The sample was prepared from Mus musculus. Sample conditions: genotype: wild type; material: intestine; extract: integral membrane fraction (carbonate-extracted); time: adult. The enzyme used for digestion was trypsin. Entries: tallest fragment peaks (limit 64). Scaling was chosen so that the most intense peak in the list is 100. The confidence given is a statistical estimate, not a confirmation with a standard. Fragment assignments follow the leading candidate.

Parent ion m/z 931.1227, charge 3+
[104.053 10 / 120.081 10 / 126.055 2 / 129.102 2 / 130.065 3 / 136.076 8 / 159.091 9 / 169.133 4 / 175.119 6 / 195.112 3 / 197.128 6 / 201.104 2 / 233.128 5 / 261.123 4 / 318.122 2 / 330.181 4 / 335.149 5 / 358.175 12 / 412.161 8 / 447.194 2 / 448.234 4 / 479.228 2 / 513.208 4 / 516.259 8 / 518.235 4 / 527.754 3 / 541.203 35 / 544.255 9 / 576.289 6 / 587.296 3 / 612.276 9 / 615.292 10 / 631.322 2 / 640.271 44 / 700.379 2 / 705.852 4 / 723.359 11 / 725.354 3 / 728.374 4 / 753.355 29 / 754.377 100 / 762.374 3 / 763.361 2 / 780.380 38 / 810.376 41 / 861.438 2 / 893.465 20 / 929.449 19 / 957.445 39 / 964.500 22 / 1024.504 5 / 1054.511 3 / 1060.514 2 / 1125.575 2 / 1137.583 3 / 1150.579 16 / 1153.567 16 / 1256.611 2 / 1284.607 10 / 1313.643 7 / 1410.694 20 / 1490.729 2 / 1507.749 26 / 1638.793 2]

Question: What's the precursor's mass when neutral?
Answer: Subtract 1.00728 from the m/z and multiply the result by 3: 2790.346 Da.

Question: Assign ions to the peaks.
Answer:
- 104.05: imm(M)
- 120.08: imm(F)
- 136.08: imm(Y)
- 159.09: imm(W)
- 169.13: int PV-CO
- 175.12: y1
- 195.11: int PP
- 197.13: int PV
- 233.13: int PY-CO
- 261.12: int PY
- 318.12: y2-NH3
- 335.15: y2
- 358.18: int PPY
- 412.16: b3
- 448.23: y3
- 479.23: b8 2+
- 513.21: a4
- 527.75: b9 2+
- 541.20: b4
- 544.26: int PPYW
- 576.29: y4
- 612.28: a5
- 615.29: int PPYWA
- 631.32: int PYWAL
- 640.27: b5
- 705.85: y11 2+
- 723.36: y5
- 728.37: int PPYWAL
- 753.36: b6
- 754.38: y12 2+
- 763.36: y6-NH3
- 780.38: y6
- 810.38: b7
- 893.47: y7
- 929.45: a8
- 957.45: b8
- 964.50: y8
- 1125.58: a10
- 1150.58: y9
- 1153.57: b10
- 1256.61: a11
- 1284.61: b11
- 1313.64: y10
- 1410.69: y11
- 1490.73: y12-NH3
- 1507.75: y12
- 1638.79: y13

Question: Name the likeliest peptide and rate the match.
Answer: [Gln->pyro-Glu]-QYHEVIGFPVMPPYWALGFQLC[Carbamidomethyl]R
Reliability: 0.99

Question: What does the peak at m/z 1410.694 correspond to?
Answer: The ion y11 accounts for m/z 1410.694: the last 11 residues (PYWALGFQLCR), charge 1+.